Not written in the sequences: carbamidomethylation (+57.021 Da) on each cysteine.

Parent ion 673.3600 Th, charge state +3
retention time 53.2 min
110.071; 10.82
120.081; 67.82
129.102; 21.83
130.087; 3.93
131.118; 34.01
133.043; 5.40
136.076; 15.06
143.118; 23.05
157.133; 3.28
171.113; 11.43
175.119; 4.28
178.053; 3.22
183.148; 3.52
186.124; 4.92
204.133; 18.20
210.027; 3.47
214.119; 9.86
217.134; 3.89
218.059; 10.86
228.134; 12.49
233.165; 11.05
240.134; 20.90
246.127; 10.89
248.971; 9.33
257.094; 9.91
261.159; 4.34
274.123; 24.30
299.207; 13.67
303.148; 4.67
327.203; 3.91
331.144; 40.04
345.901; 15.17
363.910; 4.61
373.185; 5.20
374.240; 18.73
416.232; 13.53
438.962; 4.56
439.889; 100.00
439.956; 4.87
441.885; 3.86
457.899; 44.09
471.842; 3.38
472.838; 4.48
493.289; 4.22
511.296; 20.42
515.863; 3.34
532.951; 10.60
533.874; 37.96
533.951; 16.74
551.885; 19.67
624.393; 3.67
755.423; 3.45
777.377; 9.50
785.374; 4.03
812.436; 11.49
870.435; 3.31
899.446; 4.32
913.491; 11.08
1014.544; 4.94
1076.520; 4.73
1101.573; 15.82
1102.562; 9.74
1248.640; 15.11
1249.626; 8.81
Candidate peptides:
1. LCGIVGGIFSTTGMLHGIGK (confidence 0.99)
Matched intensity: 41%
Protein match: Endoplasmic reticulum-Golgi intermediate compartment protein 2 (ERGIC2, Q96RQ1)
Precursor neutral mass: 2017.058 Da
Residues whose order the peaks leave open: L1-C2, I4-I8, G17-I18, G19-K20
Peak annotations:
- 204.133: y2
- 374.240: y4
- 511.296: y5
- 624.393: y6
- 755.423: y7
- 812.436: y8
- 913.491: y9
- 1014.544: y10
- 1101.573: y11
- 1248.640: y12
- 274.123: b2
- 331.144: b3
- 129.102: y1-H2O
- 130.087: y1-NH3
- 186.124: y2-H2O
- 299.207: y3-H2O
- 246.127: a2
- 303.148: a3
- 214.119: int(VGG)
- 228.134: int(GGI)
- 327.203: int(GIVG)
- 110.071: immonium H
- 120.081: immonium F
- 133.043: immonium C(cam)

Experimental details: Origin (species): Homo sapiens. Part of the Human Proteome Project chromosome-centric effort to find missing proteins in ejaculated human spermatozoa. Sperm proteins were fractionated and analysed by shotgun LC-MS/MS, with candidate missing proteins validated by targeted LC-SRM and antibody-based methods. Sample conditions: material: ejaculated spermatozoa. Protease used: trypsin. Fragmentation | HCD.